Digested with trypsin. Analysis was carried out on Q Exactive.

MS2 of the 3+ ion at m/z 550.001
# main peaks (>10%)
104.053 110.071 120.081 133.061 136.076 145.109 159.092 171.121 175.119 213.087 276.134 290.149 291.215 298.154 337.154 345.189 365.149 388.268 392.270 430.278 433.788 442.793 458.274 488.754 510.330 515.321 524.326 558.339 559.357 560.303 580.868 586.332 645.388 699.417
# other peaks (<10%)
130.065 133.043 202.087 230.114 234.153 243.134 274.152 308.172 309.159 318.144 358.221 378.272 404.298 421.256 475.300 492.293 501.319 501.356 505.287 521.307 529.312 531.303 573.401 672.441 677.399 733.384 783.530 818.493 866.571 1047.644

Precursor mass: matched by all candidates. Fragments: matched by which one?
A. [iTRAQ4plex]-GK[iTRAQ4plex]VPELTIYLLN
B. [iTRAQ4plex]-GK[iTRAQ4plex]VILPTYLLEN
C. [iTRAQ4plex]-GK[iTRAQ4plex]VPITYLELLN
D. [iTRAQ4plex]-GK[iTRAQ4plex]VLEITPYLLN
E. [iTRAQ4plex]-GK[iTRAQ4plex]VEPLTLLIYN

(C)
b and y ions matched in the spectrum: 3 for A, 3 for B, 9 for C, 4 for D and 2 for E.

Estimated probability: 0.99
Fragment annotation: 133.061 [y1], 573.401 [b3], 783.530 [b5], 392.270 [b5²⁺], 442.793 [b6²⁺], 1047.644 [b7], 524.326 [b7²⁺], 580.868 [b8²⁺], 645.388 [b9²⁺], 866.571 [b6-H2O], 433.788 [b6-H2O²⁺], 515.321 [b7-H2O²⁺], 136.076 [imm. Y], 145.109 [intact tag]